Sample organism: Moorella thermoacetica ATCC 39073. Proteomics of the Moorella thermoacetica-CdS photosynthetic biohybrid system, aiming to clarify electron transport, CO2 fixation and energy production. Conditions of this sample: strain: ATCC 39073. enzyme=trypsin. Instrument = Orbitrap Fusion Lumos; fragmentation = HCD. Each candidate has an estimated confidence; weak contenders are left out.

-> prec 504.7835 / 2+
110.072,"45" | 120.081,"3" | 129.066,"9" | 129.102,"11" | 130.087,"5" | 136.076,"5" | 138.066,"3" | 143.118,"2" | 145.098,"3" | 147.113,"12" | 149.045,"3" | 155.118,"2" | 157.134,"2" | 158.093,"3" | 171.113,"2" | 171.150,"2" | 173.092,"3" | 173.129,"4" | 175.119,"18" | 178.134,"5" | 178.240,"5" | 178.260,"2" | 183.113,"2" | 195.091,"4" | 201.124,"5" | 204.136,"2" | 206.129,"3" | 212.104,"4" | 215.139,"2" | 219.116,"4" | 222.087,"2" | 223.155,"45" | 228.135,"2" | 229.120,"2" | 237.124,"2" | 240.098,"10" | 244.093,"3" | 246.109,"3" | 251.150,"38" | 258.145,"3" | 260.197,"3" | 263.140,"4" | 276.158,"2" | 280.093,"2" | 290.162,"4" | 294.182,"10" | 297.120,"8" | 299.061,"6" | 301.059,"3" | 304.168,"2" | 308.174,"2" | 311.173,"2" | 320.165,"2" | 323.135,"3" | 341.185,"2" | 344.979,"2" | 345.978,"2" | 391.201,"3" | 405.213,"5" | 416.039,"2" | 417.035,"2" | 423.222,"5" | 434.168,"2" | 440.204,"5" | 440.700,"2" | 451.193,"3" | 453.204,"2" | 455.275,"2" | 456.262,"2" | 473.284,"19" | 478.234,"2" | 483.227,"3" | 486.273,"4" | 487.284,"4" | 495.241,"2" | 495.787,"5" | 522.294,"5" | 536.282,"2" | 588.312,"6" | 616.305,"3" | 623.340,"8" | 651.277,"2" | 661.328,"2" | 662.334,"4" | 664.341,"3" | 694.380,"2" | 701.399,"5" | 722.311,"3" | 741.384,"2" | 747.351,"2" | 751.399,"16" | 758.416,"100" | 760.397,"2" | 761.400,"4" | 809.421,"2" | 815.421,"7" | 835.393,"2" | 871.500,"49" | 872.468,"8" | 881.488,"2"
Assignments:
| m/z | ion |
|---|---|
| 175.12 | y1 +R |
| 473.28 | y4 +QVA |
| 588.31 | y5 +D |
| 701.40 | y6 +L |
| 758.42 | y7 +G |
| 871.50 | y8 +L |
| 251.15 | b2 +HL |
| 308.17 | b3 +G |
| 536.28 | b5 +LD |
| 664.34 | b6 +Q |
| 158.09 | y1-NH3 |
| 455.28 | y4-H2O |
| 456.26 | y4-NH3 |
| 741.38 | y7-NH3 |
| 290.16 | b3-H2O |
| 223.16 | a2 |
| 143.12 | LG-CO internal |
| 171.11 | LG internal |
| 201.12 | LD-CO internal |
| 228.14 | QV internal |
| 229.12 | LD internal |
| 244.09 | DQ internal |
| 110.07 | Imm-H |
Matches:
#1 HLGLDQVAR - 0.99
Mods: none; Chemical formula: C43H73N15O13; Mass error: +1.2 ppm; Share of listed intensity explained: 55%